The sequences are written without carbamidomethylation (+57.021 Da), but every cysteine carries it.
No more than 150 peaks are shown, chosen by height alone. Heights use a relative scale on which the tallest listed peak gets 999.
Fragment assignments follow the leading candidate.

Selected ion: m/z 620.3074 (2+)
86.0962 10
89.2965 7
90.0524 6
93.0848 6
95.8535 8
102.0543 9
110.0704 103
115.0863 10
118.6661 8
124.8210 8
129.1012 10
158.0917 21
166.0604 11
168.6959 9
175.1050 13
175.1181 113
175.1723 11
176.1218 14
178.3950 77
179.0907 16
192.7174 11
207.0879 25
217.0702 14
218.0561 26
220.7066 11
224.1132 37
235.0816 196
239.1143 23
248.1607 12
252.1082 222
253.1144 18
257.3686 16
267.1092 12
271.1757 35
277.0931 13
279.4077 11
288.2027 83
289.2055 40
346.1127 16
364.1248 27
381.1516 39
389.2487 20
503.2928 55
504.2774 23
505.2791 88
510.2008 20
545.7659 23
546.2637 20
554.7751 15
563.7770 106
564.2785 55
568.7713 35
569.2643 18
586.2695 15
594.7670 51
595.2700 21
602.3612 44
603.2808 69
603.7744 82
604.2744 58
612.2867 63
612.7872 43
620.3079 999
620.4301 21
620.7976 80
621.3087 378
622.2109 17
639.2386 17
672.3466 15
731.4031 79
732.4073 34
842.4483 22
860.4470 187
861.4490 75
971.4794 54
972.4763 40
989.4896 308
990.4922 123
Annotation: 86.0962 [Imm-L/I] | 102.0543 [Imm-E] | 110.0704 [Imm-H] | 158.0917 [y1-NH3] | 175.1181 [y1] | 176.1218 [y1 isotope] | 224.1132 [a2] | 235.0816 [b2-NH3] | 239.1143 [internal-HE-CO] | 252.1082 [b2] | 253.1144 [b2 isotope] | 267.1092 [internal-HE] | 271.1757 [y2-NH3] | 288.2027 [y2] | 364.1248 [b3-NH3] | 381.1516 [b3] | 389.2487 [y3] | 503.2928 [y4] | 554.7751 [y9-NH3 2+] | 602.3612 [y5] | 620.3079 [p 2+] | 731.4031 [y6] | 732.4073 [y6 isotope] | 971.4794 [y8-NH3] | 972.4763 [y8-NH3 isotope]
Top hit: NHEQEVNTLR
Confidence: confident, 99%
Lower-ranked matches: none
PTMs: none; Elemental formula: C50H82N18O19; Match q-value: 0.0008; Peptide ends: one end was not made by the enzyme

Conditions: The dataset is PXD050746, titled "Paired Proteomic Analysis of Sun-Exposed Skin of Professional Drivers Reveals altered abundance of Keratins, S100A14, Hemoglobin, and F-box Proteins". The sample derives from Homo sapiens. Paired proteomic study of facial skin from professional drivers, whose one side of the face receives more sun through the vehicle window than the other. Each participant gave one sample from each side of the face; this dataset is the validation cohort of seven bus drivers, compared to an earlier cohort measured on another instrument. Conditions of this sample: material: facial skin (microdermabrasion sample). Protease used: trypsin. MS2 spectra: HCD, acquired on Orbitrap Fusion Lumos.